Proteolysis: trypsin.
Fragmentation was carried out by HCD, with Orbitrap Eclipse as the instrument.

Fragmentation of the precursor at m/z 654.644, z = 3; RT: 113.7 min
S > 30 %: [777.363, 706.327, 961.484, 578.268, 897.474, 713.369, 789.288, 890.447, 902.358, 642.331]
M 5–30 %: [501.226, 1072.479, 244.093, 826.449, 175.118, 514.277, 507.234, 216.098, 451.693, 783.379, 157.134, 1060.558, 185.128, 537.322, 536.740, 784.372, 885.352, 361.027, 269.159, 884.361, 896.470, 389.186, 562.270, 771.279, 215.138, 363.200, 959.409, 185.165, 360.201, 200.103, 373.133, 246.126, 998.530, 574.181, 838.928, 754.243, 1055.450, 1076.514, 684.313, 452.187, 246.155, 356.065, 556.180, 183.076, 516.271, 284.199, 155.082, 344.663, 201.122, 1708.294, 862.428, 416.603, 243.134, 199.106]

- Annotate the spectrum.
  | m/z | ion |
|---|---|
| 175.118 | y1 |
| 246.155 | y2 |
| 360.201 | y3 |
| 507.234 | y4 |
| 578.268 | y5 |
| 706.327 | y6 |
| 777.363 | y7 |
| 389.186 | y7++ |
| 890.447 | y8 |
| 961.484 | y9 |
| 1060.558 | y10 |
| 244.093 | b2 |
| 373.133 | b3 |
| 789.288 | b7 |
| 1072.479 | b10 |
| 642.331 | y6-CH4SO |
| 713.369 | y7-CH4SO |
| 826.449 | y8-CH4SO |
| 771.279 | b7-H2O |
| 884.361 | b8-H2O |
| 885.352 | b8-NH3 |
| 1055.450 | b10-NH3 |
| 216.098 | a2 |
| 157.134 | int AL-CO |
| 185.128 | int AL |
| 200.103 | int AQ |
| 215.138 | int EL-CO |
| 243.134 | int EL |

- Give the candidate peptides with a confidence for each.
  NEEDATELVALAQAM[Oxidation]NAR
How sure: high

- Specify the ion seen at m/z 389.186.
  m/z 389.186, ion y7++, the last 7 residues (AQAMNAR), charge 2+.

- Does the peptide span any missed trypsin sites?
  The peptide contains none.